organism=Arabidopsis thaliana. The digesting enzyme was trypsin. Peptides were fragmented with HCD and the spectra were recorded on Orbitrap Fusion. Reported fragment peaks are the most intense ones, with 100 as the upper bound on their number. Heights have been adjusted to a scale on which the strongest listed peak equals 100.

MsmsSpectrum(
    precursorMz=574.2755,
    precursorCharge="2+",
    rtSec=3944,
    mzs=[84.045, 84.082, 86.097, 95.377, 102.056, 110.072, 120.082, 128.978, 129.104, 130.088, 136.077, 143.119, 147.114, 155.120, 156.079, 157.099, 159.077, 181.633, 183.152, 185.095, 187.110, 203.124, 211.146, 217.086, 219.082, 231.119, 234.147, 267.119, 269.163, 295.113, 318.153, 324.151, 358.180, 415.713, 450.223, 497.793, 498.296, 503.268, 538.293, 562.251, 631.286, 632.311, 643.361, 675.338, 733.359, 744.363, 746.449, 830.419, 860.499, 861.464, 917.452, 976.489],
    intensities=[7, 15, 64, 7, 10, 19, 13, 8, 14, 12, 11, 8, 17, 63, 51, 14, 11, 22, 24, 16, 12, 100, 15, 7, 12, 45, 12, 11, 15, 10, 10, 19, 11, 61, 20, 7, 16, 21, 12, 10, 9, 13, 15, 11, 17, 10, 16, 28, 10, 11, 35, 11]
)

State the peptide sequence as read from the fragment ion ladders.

The 2+ precursor at m/z 574.2755 corresponds to a neutral mass of 1146.536 Da.

In the y series, reading runs from the C-terminus and begins at water plus a proton (19.018):
y1 156.079: +137.061 = H
y2 269.163: +113.084 = L/I
y4 503.268: +234.105 = maybe A + Y, or F + S, or H + P; order not shown
y5 632.311: +129.043 = E
y6 733.359: +101.048 = T
y7 830.419: +97.060 = P
y8 917.452: +87.033 = S
From the final y ion to the full peptide (MH+): 230.09 = maybe E + T, or M + V; order not shown

From a start of one proton (1.007), the b ions read from the N-terminal end:
b2 231.119: +230.112 = maybe M + V; order not shown
b3 318.153: +87.034 = S

Partial sequence: (230.112 Da)SPTE(234.105 Da)LH. L is written for L/I.

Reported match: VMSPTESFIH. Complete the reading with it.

VM accounts for the 230.112 gap (calc. 230.109).
SF accounts for the 234.105 gap (calc. 234.100).
Peptide mass: 1146.538 Da (calculated).

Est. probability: 99%
Annotation: E-H2O immonium = 84.045, L/I immonium = 86.097, E immonium = 102.056, H immonium = 110.072, F immonium = 120.082, y1 = 156.079, internal-SP-CO = 157.099, internal-SP = 185.095, a2 = 203.124, internal-ES = 217.086, internal-MS = 219.082, b2 = 231.119, y2 = 269.163, b3 = 318.153, y6-H2O^2+ = 358.180, y7^2+ = 415.713, y8-H2O^2+ = 450.223, y4 = 503.268, y5 = 632.311, y6 = 733.359, y7 = 830.419, y8 = 917.452